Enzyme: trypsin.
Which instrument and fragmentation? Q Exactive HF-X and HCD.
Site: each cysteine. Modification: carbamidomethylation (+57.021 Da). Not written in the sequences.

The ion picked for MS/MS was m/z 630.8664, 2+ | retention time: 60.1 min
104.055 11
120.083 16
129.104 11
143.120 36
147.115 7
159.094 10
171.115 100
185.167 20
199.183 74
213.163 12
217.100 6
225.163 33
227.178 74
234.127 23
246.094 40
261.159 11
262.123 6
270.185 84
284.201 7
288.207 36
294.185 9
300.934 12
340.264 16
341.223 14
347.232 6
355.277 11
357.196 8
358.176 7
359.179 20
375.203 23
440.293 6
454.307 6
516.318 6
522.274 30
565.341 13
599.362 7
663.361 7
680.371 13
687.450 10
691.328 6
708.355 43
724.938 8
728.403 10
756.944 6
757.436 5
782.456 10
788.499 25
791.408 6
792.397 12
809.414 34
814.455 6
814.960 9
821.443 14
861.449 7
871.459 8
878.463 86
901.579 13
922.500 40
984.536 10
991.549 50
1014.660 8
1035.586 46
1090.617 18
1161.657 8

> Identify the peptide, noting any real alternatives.
1. VAVLGLWFNNK	99%

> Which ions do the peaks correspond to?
{"171.115": "b2", "878.463": "y7", "270.185": "b3", "991.549": "y8", "708.355": "y5", "143.120": "a2", "522.274": "y4", "234.127": "FN-CO internal", "375.203": "y3", "185.167": "VL-CO internal", "1090.617": "y9", "120.083": "F immonium", "341.223": "AVLG internal", "821.443": "y6", "213.163": "VL internal", "129.104": "y1-H2O", "261.159": "y2", "159.094": "W immonium", "357.196": "GLW internal", "1161.657": "y10", "284.201": "AVL internal", "358.176": "y3-NH3", "147.115": "y1", "262.123": "FN internal", "440.293": "b5", "691.328": "y5-NH3"}

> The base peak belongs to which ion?
The ion b2 accounts for m/z 171.115: the first 2 residues (VA), charge 1+.

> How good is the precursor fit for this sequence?
The theoretical m/z is 630.8586, which gives an error of +12.4 ppm.

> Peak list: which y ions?
y1, y2, y3, y4, y5, y6, y7, y8, y9 and y10.